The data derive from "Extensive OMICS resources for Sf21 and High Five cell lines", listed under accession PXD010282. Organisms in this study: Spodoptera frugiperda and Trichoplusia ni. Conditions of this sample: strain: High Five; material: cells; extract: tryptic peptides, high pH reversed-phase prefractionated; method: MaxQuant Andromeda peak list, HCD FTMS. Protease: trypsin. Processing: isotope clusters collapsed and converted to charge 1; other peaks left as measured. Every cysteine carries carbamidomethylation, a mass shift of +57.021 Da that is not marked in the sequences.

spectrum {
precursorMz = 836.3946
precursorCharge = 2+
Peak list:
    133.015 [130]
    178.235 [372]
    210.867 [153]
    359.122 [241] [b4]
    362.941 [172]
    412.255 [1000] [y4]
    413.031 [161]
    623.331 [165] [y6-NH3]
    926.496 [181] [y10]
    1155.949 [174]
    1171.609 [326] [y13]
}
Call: DGADAASSASGAADLPPAK
Certainty: uncertain